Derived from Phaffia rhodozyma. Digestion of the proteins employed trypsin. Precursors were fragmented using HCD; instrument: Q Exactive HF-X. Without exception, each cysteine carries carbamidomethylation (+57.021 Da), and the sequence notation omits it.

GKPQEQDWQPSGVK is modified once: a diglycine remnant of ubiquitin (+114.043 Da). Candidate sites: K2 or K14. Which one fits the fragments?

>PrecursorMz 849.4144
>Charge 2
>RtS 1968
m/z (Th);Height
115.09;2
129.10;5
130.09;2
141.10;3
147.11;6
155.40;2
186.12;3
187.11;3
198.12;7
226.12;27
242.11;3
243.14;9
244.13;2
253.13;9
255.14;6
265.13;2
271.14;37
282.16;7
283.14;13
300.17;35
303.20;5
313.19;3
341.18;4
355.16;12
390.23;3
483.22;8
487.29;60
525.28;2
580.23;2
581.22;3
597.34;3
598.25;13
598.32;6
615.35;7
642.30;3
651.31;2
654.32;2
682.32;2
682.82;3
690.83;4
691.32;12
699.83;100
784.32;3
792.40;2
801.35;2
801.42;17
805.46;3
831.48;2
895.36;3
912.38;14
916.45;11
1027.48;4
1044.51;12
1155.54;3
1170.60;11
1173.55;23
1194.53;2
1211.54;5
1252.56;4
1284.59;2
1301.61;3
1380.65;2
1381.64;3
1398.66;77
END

Position of the modification: K2. Written out: GK[GG]PQEQDWQPSGVK. When tested against y5+ at 487.29, y12++ at 699.83 and y12+ at 1398.66, the placement at K2 holds and the placement at K14 does not.

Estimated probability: 0.99
Fragment annotation: 129.10 (y1-H2O+); 130.09 (y1-NH3+); 147.11 (y1+); 198.12 (int(PQ-CO)); 226.12 (int(PQ)); 242.11 (int(PSG)); 244.13 (int(SGV)); 282.16 (b2-H2O+); 283.14 (b2-NH3+); 300.17 (b2+); 303.20 (y3+); 341.18 (int(PSGV)); 355.16 (int(PQE)); 390.23 (y4+); 483.22 (int(PQEQ)); 487.29 (y5+); 525.28 (b4+); 597.34 (y6-H2O+); 598.25 (int(PQEQD)); 598.32 (y6-NH3+); 615.35 (y6+); 642.30 (y11-H2O++); 651.31 (y11++); 654.32 (b5+); 690.83 (y12-H2O++); 691.32 (y12-NH3++); 699.83 (y12++); 784.32 (int(PQEQDW)); 801.42 (y7+); 916.45 (y8+); 1027.48 (y9-NH3+); 1044.51 (y9+); 1155.54 (y10-H2O+); 1173.55 (y10+); 1194.53 (b9-NH3+); 1211.54 (b9+); 1284.59 (y11-NH3+); 1301.61 (y11+); 1380.65 (y12-H2O+); 1381.64 (y12-NH3+); 1398.66 (y12+)